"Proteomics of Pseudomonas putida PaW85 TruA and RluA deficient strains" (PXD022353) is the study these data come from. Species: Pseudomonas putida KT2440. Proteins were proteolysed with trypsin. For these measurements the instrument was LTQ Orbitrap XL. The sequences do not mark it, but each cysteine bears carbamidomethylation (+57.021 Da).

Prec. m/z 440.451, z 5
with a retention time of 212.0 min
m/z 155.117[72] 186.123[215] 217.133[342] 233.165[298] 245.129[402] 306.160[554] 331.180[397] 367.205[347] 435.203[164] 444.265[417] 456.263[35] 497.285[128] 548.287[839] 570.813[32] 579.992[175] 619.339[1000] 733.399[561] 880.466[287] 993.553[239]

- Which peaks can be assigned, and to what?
  306.160 [y2], 435.203 [y3], 548.287 [y4], 733.399 [y6], 367.205 [y6^2], 880.466 [y7], 993.553 [y8], 497.285 [y8^2], 570.813 [y9^2], 619.339 [y10^2], 331.180 [b3], 444.265 [b4], 186.123 [int. GK], 217.133 [int. PF-CO], 245.129 [int. PF]

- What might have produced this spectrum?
  1. KMALELFKPFIFGKLEMR | very high, 99%

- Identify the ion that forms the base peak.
  m/z 619.339, ion y10^2, the last 10 residues (PFIFGKLEMR), charge 2+.

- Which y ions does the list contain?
  y2, y3, y4, y6, y7, y8, y9 and y10.

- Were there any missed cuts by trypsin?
  Yes; the enzyme missed 2, after K1 and K14.